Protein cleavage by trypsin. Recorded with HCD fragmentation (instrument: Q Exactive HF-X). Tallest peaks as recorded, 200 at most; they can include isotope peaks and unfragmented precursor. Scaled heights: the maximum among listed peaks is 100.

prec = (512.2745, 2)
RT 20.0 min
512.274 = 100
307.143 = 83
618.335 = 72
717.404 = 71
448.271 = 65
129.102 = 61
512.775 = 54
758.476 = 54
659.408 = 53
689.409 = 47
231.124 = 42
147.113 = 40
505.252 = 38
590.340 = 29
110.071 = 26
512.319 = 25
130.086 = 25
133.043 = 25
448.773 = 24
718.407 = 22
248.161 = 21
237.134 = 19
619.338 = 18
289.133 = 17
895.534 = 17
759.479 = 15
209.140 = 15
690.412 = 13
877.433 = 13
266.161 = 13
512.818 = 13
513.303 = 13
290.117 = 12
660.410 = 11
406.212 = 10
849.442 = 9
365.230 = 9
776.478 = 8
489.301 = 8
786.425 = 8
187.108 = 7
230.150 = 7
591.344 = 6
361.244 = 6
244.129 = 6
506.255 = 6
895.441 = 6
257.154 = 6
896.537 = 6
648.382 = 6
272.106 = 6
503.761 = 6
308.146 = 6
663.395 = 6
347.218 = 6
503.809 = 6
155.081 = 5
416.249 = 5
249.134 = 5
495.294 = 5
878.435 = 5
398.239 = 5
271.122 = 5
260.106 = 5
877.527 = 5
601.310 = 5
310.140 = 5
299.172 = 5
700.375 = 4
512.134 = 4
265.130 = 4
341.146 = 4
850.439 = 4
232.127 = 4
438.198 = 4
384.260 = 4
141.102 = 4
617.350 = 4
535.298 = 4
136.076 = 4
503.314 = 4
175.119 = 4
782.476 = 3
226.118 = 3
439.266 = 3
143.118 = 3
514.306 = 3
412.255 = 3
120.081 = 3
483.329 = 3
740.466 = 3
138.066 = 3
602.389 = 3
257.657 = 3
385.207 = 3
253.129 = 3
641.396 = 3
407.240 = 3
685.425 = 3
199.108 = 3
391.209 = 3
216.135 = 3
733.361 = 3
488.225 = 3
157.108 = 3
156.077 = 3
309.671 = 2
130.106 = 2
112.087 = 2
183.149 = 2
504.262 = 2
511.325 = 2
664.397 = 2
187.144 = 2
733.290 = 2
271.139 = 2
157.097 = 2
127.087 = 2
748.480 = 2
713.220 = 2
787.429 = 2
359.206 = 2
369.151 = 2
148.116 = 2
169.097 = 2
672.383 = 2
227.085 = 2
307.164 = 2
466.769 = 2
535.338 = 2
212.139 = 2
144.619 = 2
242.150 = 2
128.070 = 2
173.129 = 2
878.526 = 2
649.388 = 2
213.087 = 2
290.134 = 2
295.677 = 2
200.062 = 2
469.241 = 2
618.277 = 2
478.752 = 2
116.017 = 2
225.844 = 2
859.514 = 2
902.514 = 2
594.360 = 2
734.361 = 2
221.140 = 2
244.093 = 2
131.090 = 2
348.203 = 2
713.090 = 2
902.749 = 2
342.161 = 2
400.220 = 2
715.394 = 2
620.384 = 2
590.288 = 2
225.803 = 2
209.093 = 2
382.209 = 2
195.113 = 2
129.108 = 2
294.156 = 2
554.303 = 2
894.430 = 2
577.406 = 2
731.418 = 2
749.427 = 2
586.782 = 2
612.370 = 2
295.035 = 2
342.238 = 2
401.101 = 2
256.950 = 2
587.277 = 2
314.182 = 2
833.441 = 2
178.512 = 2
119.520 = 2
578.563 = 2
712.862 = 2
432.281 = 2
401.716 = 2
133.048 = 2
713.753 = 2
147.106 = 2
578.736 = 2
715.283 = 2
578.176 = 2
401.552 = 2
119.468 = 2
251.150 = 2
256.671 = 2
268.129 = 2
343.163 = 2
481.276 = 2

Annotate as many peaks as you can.
512.274 (parent^2), 307.143 (y2), 618.335 (b5), 717.404 (b6), 129.102 (y1-H2O), 512.775 (parent^2 isotope), 689.409 (a6), 147.113 (y1), 505.252 (b4), 590.340 (a5), 130.086 (y1-NH3), 133.043 (imm. C(cam)), 718.407 (b6 isotope), 619.338 (b5 isotope), 289.133 (y2-H2O), 690.412 (a6 isotope), 877.433 (b7), 290.117 (y2-NH3), 406.212 (y3), 849.442 (a7), 591.344 (a5 isotope), 506.255 (b4 isotope), 503.761 (parent-NH3^2), 308.146 (y2 isotope), 878.435 (b7 isotope), 398.239 (internal ANIV), 601.310 (b5-NH3), 299.172 (internal ANI), 700.375 (b6-NH3), 850.439 (a7 isotope), 136.076 (imm. Y), 253.129 (b4^2), 391.209 (b3), 488.225 (b4-NH3), 309.671 (b5^2), 130.106 (y1-H2O isotope), 112.087 (imm. R-NH3), 504.262 (parent-NH3^2 isotope), 359.206 (b6^2), 148.116 (y1 isotope), 290.134 (y2-H2O isotope), 131.090 (y1-NH3 isotope)

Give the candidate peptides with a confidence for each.
RYANIVC[Carbamidomethyl]K
Certainty: 99%
Another precursor seems to contribute: KHVGIGALTK [z=2] - 248.161 (y2), 266.161 (b2), 361.244 (y3), 365.230 (b3), 432.281 (y4), 489.301 (y5), 535.338 (b5), 602.389 (y6), 659.408 (y7), 663.395 (b7), 758.476 (y8), 776.478 (b8), 877.527 (b9), 895.534 (y9)